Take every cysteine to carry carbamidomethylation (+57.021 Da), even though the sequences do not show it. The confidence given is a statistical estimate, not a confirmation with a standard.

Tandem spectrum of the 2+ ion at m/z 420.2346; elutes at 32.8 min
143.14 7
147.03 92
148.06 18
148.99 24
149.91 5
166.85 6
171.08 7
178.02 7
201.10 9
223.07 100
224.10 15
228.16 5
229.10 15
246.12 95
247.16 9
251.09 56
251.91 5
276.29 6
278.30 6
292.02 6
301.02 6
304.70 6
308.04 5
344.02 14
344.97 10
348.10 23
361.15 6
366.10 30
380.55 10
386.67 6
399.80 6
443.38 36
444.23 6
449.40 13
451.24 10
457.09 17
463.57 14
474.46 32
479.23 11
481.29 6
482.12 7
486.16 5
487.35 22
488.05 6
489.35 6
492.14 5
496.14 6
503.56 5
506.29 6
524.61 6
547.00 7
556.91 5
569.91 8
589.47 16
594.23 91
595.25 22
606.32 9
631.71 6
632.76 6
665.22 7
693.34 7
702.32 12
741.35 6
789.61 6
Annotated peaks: [(147.03, "y1"), (246.12, "y2"), (361.15, "y3"), (474.46, "y4"), (702.32, "y6"), (251.09, "b2"), (366.10, "b3"), (479.23, "b4"), (594.23, "b5"), (693.34, "b6"), (228.16, "y2-H2O"), (229.10, "y2-NH3"), (348.10, "b3-H2O"), (223.07, "a2"), (451.24, "a4"), (595.25, "b5 M+1")]
Interpretation: HIDLDVK
Certainty: very high, 99%
Calculated mass: 838.4549 Da | Matched intensity: 58% | Bond coverage: 6 of 6 | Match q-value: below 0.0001 | Protein match: Hypoxanthine phosphoribosyltransferase (hpt, D6GR61) | Species: Filifactor alocis | Residues the ladder does not order: none

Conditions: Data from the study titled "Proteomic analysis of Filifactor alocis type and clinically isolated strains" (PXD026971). Organism(s): Filifactor alocis. Experimental condition: material: cells; medium: fastidious anaerobe agar; time: 3 days; extract: tryptic digest (PreOmics iST). Protease: trypsin. MS2 spectra: HCD, acquired on Orbitrap Fusion. Fragments were measured at unit resolution, so match them within 0.5 m/z.